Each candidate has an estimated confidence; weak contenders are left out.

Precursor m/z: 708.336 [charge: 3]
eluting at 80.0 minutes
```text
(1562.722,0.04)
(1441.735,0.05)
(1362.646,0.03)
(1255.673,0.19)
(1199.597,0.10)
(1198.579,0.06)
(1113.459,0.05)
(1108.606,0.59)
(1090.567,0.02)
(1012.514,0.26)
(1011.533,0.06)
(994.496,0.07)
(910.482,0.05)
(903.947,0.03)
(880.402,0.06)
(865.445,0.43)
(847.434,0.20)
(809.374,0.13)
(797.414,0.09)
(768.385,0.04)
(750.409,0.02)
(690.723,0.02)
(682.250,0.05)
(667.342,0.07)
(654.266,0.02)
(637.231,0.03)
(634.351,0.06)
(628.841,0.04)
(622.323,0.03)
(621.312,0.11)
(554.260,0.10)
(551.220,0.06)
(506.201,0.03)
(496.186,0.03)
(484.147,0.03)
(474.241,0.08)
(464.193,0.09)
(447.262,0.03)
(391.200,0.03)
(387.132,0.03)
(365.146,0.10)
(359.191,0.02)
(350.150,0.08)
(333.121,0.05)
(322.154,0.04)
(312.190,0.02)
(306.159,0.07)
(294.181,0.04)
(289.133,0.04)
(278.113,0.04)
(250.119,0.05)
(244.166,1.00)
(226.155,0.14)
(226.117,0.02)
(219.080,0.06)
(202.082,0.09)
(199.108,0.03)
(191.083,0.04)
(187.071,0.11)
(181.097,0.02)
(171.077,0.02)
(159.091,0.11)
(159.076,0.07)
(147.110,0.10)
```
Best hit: ADMSNYWFPTLYFKDPK - 99%
Chemical formula: C102H139N21O27S
Monoisotopic mass: 2121.9870 Da
Matched intensity: 63%
Backbone bonds with an ion: 11 of 16
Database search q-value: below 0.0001
Protein's organism: Sordaria macrospora
Observed mass: 2121.986 Da
Residues the ladder does not order: A1-D2, M3-Y6, F13-K14
Peak labels:
```text
(1562.722,0.04) "none"
(1441.735,0.05) "y11"
(1362.646,0.03) "none"
(1255.673,0.19) "y10"
(1199.597,0.10) "none"
(1198.579,0.06) "none"
(1113.459,0.05) "none"
(1108.606,0.59) "y9"
(1090.567,0.02) "y9-H2O"
(1012.514,0.26) "none"
(1011.533,0.06) "y8"
(994.496,0.07) "none"
(910.482,0.05) "y7"
(903.947,0.03) "none"
(880.402,0.06) "none"
(865.445,0.43) "none"
(847.434,0.20) "none"
(809.374,0.13) "none"
(797.414,0.09) "y6"
(768.385,0.04) "none"
(750.409,0.02) "internal PTLYFK"
(690.723,0.02) "none"
(682.250,0.05) "b6"
(667.342,0.07) "none"
(654.266,0.02) "none"
(637.231,0.03) "none"
(634.351,0.06) "y5"
(628.841,0.04) "none"
(622.323,0.03) "internal PTLYF"
(621.312,0.11) "none"
(554.260,0.10) "internal YFKD"
(551.220,0.06) "internal SNYW"
(506.201,0.03) "none"
(496.186,0.03) "internal MSNY"
(484.147,0.03) "none"
(474.241,0.08) "none"
(464.193,0.09) "internal NYW"
(447.262,0.03) "none"
(391.200,0.03) "none"
(387.132,0.03) "b4-H2O"
(365.146,0.10) "internal SNY"
(359.191,0.02) "y3"
(350.150,0.08) "internal YW"
(333.121,0.05) "internal MSN"
(322.154,0.04) "internal YW-CO"
(312.190,0.02) "internal PTL"
(306.159,0.07) "none"
(294.181,0.04) "internal PTL-H2O"
(289.133,0.04) "none"
(278.113,0.04) "internal NY"
(250.119,0.05) "internal NY-CO"
(244.166,1.00) "y2"
(226.155,0.14) "y2-H2O"
(226.117,0.02) "none"
(219.080,0.06) "internal MS"
(202.082,0.09) "internal SN"
(199.108,0.03) "internal PT"
(191.083,0.04) "internal MS-CO"
(187.071,0.11) "b2"
(181.097,0.02) "internal PT-H2O"
(171.077,0.02) "none"
(159.091,0.11) "immonium W"
(159.076,0.07) "a2"
(147.110,0.10) "y1"
```

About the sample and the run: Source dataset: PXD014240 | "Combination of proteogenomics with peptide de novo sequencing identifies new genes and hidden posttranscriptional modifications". The analysed material came from Sordaria macrospora. Recorded for this sample: strain: R19027 (wild type); genotype: wild type; genome: PRJNA391581; material: mycelium; time: 7 days; medium: BMM liquid medium; method: trypsin digestion, pH 8. Digestion protease: trypsin.